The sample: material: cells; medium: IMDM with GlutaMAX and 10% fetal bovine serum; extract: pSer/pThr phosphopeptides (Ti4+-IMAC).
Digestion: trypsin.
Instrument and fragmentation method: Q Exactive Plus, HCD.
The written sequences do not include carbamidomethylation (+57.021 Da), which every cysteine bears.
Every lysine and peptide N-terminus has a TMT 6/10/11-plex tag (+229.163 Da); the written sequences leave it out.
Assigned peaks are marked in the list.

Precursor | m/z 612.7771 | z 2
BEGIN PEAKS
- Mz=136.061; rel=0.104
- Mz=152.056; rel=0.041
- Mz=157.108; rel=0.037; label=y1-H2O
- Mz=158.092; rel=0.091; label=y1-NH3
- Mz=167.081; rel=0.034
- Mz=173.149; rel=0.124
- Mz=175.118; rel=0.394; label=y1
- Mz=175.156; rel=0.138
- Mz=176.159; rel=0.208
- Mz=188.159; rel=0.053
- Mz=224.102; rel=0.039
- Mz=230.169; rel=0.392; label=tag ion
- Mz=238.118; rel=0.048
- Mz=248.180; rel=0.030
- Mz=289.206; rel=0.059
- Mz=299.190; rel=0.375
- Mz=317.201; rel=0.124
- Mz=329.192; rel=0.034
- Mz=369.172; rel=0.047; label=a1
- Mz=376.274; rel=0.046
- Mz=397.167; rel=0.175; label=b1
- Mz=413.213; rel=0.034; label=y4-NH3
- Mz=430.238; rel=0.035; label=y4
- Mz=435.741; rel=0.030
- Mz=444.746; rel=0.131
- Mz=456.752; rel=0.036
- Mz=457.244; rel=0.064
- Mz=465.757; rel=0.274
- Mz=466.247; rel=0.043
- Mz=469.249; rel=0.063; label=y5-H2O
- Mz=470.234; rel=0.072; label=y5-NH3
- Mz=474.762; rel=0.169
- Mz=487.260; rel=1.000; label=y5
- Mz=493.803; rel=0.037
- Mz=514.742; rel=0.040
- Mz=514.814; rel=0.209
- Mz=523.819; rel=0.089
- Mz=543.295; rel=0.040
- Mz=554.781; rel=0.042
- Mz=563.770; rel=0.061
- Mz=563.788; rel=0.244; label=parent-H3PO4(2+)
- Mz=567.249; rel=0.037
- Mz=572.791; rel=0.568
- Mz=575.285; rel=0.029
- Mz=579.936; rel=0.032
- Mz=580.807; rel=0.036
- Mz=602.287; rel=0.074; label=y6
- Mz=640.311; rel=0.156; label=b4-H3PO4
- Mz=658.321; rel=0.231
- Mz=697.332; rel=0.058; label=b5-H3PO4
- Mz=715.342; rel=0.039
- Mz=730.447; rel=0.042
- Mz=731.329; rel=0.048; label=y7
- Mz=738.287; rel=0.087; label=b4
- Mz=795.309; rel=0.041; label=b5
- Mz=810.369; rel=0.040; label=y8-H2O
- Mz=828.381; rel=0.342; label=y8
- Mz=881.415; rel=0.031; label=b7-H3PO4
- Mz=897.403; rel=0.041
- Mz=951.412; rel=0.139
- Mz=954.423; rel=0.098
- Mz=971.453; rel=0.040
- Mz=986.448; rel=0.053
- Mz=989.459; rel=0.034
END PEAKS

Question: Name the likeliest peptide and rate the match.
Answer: {"S[Phospho]PEDGPSAR": "99%"}

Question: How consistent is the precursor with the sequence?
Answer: Compared with the calculated m/z (612.7766), the error amounts to +0.8 ppm.

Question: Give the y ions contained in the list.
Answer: y1, y4, y5, y6, y7 and y8.

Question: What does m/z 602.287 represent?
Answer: The m/z 602.287 peak is y6, meaning the last 6 residues (DGPSAR), charge 1+.